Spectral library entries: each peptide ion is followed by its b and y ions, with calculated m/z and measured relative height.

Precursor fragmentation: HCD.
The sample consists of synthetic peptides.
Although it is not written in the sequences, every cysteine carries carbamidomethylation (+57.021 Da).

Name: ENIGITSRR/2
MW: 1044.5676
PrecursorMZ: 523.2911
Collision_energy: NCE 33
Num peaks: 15
175.119 86 y1
244.093 100 b2
260.154 2 y4++
331.220 2 y2
345.206 19 y6++
357.177 7 b3
401.748 35 y7++
414.198 15 b4
418.252 6 y3
458.770 87 y8++
519.300 28 y4
632.384 6 y5
689.405 50 y6
802.489 11 y7
871.463 26 b8

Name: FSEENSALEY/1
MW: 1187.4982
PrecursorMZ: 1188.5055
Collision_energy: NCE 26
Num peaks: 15
182.081 1 y1
235.108 8 b2
311.124 8 y2
364.150 16 b3
424.208 11 y3
493.193 45 b4
495.245 3 y4
607.236 57 b5
694.268 56 b6
765.305 100 b7
825.362 20 y7
878.389 88 b8
954.405 10 y8
1007.432 73 b9
1041.437 2 y9

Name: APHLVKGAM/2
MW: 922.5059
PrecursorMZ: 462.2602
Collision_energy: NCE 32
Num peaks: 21
150.058 24 y1
169.097 9 b2
221.095 6 y2
259.658 1 b5++
278.117 1 y3
306.156 12 b3
323.705 1 b6++
352.216 4 b7++
378.215 100 y7++
387.735 3 b8++
406.212 25 y4
419.240 5 b4
426.742 36 y8++
505.280 24 y5
518.309 8 b5
618.364 26 y6
646.404 1 b6
703.425 4 b7
755.423 25 y7
774.462 3 b8
852.476 1 y8

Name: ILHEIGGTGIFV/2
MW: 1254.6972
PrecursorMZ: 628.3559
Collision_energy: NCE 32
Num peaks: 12
118.086 13 y1
265.155 100 y2
364.234 17 b3
439.740 5 b9++
493.277 40 b4
606.361 27 b5
663.382 16 b6
720.404 15 b7
821.452 14 b8
878.473 91 b9
991.557 62 b10
1138.625 5 b11

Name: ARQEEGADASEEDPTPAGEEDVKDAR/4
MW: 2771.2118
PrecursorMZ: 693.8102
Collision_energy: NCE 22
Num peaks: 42
175.119 1 y1
228.146 1 b2
246.156 6 y2
294.677 1 y5++
356.204 1 b3
371.678 2 b7++
396.195 2 y11+++
429.191 12 b8++
462.228 22 y13+++
464.710 18 b9++
485.247 2 b4
500.571 5 y14+++
508.226 11 b10++
509.744 2 y9++
543.585 1 y15+++
572.747 10 b11++
586.599 3 y16+++
593.789 30 y11++
614.289 5 b5
615.610 7 y17+++
637.268 12 b12++
639.289 1 y18+++
644.312 7 y12++
671.311 3 b6
677.631 2 y19+++
692.839 100 y13++
742.348 10 b7
750.352 46 y14++
793.832 1 b15++
814.874 32 y15++
857.375 10 b8
879.395 15 y16++
922.911 17 y17++
928.412 16 b9
958.429 2 y18++
1015.444 6 b10
1015.943 1 y19++
1144.487 5 b11
1144.494 5 y22++
1186.570 2 y11
1273.529 2 b12
1388.556 4 b13

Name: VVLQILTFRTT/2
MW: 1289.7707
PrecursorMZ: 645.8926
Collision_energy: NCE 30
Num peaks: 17
120.066 33 y1
199.144 79 b2
221.113 2 y2
312.228 21 b3
377.214 12 y3
440.287 26 b4
490.282 2 y8++
524.283 23 y4
546.824 3 y9++
553.371 12 b5
625.330 58 y5
738.414 100 y6
851.499 79 y7
979.557 48 y8
1070.672 3 b9
1092.641 45 y9
1191.710 4 y10

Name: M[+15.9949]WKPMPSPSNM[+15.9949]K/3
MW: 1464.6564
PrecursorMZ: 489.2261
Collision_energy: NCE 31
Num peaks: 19
147.113 16 y1
280.138 7 b4++
294.148 6 y2
296.642 37 y5++
334.122 11 b2
388.684 15 y7++
394.185 2 b6++
408.191 8 y3
437.701 2 b7++
462.217 19 b3
495.223 16 y4
502.731 2 y9++
559.270 12 b4
566.778 5 y10++
592.276 100 y5
679.308 21 y6
690.310 37 b5
874.395 5 b7
1004.454 4 y9

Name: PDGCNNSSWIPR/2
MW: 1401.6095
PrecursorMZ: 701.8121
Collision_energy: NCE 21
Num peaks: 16
175.119 3 y1
213.087 11 b2
272.172 100 y2
385.256 25 y3
430.139 7 b4
571.335 6 y4
595.772 4 y10++
658.225 3 b6
658.367 12 y5
745.399 13 y6
859.442 8 y7
973.485 9 y8
1018.368 8 b9
1131.452 33 b10
1190.537 17 y10
1305.564 4 y11

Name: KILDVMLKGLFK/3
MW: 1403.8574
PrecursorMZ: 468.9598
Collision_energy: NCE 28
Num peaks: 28
147.113 21 y1
242.186 9 b2
294.181 12 y2
296.694 6 y5++
353.237 10 y6++
355.270 2 b3
407.265 2 y3
418.757 9 y7++
464.287 46 y4
468.291 49 y8++
470.297 20 b4
471.296 4 b8++
499.807 2 b9++
525.804 20 y9++
556.349 4 b10++
569.366 23 b5
582.346 100 y10++
592.382 40 y5
629.883 3 b11++
638.888 58 y11++
700.406 19 b6
705.466 41 y6
813.490 11 b7
836.506 26 y7
935.575 9 y8
941.585 1 b8
1050.602 21 y9
1163.686 3 y10

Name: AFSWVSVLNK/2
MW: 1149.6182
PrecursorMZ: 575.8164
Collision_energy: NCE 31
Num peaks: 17
147.113 6 y1
219.113 55 b2
261.156 27 y2
306.145 21 b3
330.208 1 y6++
374.240 28 y3
423.248 5 y7++
466.764 2 y8++
473.308 12 y4
492.224 3 b4
540.298 2 y9++
560.340 75 y5
591.293 2 b5
659.409 84 y6
845.488 39 y7
932.520 100 y8
1079.588 2 y9

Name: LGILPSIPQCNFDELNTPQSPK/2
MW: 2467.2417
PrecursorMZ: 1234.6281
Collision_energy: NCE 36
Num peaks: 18
147.113 6 y1
171.113 12 b2
244.166 29 y2
284.197 100 b3
331.198 38 y3
397.281 19 b4
556.309 93 y5
581.366 19 b6
657.357 25 y6
771.400 26 y7
884.484 20 y8
887.907 13 y15++
1013.526 20 y9
1128.553 15 y10
1275.622 7 y11
1389.664 7 y12
1549.695 12 y13
1774.807 21 y15